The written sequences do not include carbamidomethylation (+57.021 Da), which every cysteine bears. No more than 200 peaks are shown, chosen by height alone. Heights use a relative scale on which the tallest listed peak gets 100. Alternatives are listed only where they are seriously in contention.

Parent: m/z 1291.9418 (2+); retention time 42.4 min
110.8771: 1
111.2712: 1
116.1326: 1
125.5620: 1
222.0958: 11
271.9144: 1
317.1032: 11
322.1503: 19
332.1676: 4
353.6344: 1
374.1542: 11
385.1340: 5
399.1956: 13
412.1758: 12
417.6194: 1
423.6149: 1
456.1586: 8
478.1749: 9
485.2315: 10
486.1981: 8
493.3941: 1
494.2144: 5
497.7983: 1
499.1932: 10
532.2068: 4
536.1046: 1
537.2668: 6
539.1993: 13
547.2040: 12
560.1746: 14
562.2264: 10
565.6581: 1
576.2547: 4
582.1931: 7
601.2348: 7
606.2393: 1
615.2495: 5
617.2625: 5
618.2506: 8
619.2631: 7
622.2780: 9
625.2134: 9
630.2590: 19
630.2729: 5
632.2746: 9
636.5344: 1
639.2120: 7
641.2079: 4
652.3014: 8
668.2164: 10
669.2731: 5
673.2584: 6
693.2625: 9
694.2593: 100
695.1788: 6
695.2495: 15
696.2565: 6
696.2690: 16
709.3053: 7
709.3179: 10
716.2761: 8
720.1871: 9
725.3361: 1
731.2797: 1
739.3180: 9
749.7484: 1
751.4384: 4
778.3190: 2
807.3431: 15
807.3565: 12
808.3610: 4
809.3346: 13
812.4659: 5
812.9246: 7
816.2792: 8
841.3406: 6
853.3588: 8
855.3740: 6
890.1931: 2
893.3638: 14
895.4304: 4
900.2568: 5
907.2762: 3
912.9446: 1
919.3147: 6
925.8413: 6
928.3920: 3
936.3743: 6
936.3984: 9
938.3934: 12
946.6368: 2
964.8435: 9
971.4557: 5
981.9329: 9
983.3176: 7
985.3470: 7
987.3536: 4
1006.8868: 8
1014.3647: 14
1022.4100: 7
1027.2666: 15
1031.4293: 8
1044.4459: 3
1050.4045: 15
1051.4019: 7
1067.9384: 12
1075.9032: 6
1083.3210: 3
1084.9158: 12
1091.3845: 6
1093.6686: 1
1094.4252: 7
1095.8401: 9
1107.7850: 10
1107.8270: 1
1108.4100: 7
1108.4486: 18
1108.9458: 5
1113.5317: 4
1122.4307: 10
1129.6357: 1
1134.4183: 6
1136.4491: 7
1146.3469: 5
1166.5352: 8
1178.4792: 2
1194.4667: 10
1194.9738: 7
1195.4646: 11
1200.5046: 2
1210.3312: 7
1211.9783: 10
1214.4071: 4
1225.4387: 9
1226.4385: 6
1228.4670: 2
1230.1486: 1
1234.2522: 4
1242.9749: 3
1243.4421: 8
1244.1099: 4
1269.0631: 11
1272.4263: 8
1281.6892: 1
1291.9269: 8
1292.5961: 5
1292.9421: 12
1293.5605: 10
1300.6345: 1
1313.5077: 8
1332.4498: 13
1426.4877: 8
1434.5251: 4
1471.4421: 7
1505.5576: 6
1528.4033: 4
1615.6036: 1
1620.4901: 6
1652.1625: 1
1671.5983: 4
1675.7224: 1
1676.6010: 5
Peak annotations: 694.2593 is y5 | 630.2590 is y5-CH4SO | 322.1503 is y2 | 1108.4486 is y9 | 807.3431 is y6 | 893.3638 is b9-H3PO4 | 539.1993 is b5 | 1332.4498 is y11 | 709.3179 is b7 | 936.3984 is y7 | 1095.8401 is y18-NH3^2 | 1291.9269 is p^2 | 486.1981 is LPCD internal | 652.3014 is b6 | 1022.4100 is b10-H3PO4 | 1091.3845 is y9-NH3 | 778.3190 is b8-H3PO4
Sequence: SNSSYLGS(+79.97)DEMGS(+79.97)GDELPCDM(+15.99)R, 80%; else S(+79.97)NSSYLGSDEMGS(+79.97)GDELPCDM(+15.99)R, 10%
Too few site-determining ions to place the modification firmly.
Source protein: Phosphatidylinositol 3,4,5-trisphosphate-dependent Rac exchanger 1 protein (PREX1, Q8TCU6)
Neutral mass: 2581.869 Da

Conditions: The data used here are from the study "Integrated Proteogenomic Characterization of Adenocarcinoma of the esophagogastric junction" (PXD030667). The analysed material came from Homo sapiens. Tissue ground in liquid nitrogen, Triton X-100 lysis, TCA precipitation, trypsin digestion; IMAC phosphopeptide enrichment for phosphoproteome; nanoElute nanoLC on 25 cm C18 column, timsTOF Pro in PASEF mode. The protein sample was treated with trypsin for digestion.